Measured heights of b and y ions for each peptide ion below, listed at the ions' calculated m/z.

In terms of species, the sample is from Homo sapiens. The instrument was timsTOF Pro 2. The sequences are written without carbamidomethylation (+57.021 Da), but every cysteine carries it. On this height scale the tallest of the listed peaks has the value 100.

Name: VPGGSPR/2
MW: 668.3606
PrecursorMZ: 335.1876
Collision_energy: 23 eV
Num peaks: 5
311.17 23 b4
416.23 76 y4
473.25 100 y5
495.26 57 b6
570.30 61 y6

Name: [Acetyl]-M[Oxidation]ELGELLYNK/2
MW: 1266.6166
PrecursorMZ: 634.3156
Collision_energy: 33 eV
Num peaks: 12
319.10 63 b2
424.22 38 y3
432.18 61 b3
537.30 8 y4
618.24 48 b5
650.39 29 y5
731.33 12 b6
779.43 32 y6
836.45 100 y7
844.41 40 b7
949.54 37 y8
1078.58 21 y9

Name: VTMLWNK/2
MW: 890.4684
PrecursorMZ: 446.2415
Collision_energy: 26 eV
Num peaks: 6
261.16 57 y2
445.25 53 b4
447.24 34 y3
560.32 76 y4
691.36 100 y5
792.41 51 y6

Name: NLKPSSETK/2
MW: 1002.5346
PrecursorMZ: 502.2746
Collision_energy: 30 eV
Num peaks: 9
248.16 17 y2
356.23 24 b3
464.24 17 y4
551.27 11 y5
627.35 24 b6
648.32 100 y6
756.39 25 b7
776.41 29 y7
889.50 25 y8

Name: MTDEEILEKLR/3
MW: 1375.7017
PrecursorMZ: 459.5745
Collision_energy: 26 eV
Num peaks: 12
233.10 25 b2
386.26 18 y6(2+)
416.30 15 y3
545.34 34 y4
572.81 93 y9(2+)
606.21 33 b5
623.34 100 y10(2+)
658.42 17 y5
719.29 4 b6
771.51 10 y6
900.55 13 y7
1144.62 25 y9

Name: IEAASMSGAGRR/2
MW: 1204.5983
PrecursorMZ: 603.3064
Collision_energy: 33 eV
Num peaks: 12
243.13 84 b2
314.17 38 b3
331.22 28 y2
459.28 30 y4
603.28 86 b6
603.33 69 y6
734.37 10 y7
821.40 29 y8
875.39 22 b10
892.44 48 y9
963.48 100 y10
1092.52 56 y11